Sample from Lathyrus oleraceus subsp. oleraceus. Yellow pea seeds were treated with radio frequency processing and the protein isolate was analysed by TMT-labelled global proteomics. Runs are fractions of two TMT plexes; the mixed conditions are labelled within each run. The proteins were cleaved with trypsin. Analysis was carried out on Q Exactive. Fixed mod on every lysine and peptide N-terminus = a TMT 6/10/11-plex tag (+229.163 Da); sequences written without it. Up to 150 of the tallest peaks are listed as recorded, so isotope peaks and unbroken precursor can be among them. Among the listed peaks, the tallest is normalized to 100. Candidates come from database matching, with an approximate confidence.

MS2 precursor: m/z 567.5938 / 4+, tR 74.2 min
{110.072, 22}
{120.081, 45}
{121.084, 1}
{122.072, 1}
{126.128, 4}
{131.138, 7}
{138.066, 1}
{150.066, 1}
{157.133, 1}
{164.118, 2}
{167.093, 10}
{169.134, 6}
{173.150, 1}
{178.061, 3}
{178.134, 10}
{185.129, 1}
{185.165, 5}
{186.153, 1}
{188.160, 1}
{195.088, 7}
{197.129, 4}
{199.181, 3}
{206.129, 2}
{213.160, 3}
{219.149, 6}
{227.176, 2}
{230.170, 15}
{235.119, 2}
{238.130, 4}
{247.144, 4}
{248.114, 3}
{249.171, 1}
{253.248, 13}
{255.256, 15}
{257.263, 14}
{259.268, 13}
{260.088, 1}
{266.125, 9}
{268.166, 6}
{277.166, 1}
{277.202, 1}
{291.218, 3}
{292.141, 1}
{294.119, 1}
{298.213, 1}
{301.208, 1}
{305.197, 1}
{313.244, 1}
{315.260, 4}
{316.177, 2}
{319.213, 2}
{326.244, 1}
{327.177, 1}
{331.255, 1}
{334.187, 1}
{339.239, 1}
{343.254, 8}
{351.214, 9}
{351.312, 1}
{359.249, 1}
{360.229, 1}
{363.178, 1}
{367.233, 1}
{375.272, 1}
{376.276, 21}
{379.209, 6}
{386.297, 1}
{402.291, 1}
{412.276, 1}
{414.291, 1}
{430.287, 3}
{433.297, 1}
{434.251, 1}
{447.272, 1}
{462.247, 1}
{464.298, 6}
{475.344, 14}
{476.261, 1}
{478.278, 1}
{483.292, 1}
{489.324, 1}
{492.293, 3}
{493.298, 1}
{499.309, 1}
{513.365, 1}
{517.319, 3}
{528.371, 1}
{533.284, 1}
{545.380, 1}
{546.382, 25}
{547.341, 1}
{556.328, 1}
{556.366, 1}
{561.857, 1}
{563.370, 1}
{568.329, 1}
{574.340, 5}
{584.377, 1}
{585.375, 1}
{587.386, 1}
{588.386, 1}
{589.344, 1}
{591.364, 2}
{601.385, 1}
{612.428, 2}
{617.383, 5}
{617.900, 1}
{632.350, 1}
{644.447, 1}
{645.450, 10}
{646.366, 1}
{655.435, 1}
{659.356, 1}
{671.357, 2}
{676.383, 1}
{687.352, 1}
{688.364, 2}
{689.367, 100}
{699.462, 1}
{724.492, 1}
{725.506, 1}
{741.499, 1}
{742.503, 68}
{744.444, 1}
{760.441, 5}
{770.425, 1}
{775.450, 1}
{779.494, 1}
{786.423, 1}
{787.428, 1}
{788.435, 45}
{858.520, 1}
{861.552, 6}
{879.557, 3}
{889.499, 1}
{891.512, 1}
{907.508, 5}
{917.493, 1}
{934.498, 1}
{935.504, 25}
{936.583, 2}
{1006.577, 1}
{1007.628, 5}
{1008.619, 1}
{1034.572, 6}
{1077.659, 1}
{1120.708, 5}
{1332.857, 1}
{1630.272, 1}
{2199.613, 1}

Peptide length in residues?
Its length is 18 residues.

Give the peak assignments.
110.072	imm H
120.081	imm F
121.084	imm F iso1
126.128	tag reporter
131.138	tag reporter
157.133	int. LA-CO
167.093	int. GH-CO
169.134	int. PV-CO
185.129	int. LA
185.165	int. VI-CO
195.088	int. GH
197.129	int. PV
199.181	int. IL-CO
213.160	int. VI
219.149	int. VF-CO
227.176	int. IL
230.170	intact tag
235.119	int. HP
247.144	int. VF
260.088	int. SGD
266.125	int. AGH
268.166	int. PVA
292.141	int. GHP
298.213	int. ILA
315.260	a1
326.244	int. VIL
334.187	int. HPV
343.254	b1
359.249	y1-NH3
360.229	int. FVI
363.178	int. AGHP
367.233	int. PVAV
376.276	y1
379.209	int. LAGH
402.291	a2
412.276	b2-H2O
430.287	b2
475.344	y2
489.324	a3
499.309	b3-H2O
517.319	b3
528.371	y3-H2O
546.382	y3
556.328	b4-H2O
574.340	b4
645.450	y4
671.357	b5-H2O
689.367	b5
742.503	y5
760.441	a6
770.425	b6-H2O
788.435	b6
879.557	y6
907.508	a7
917.493	b7-H2O
935.504	b7
936.583	y7
1006.577	a8
1007.628	y8
1034.572	b8
1120.708	y9
1332.857	y11

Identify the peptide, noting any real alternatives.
{"LSSGDVFVILAGHPVAVK": "near certain"}

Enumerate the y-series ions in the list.
y1, y2, y3, y4, y5, y6, y7, y8, y9 and y11.

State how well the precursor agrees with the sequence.
The computed m/z is 567.5936; the error is therefore +0.3 ppm.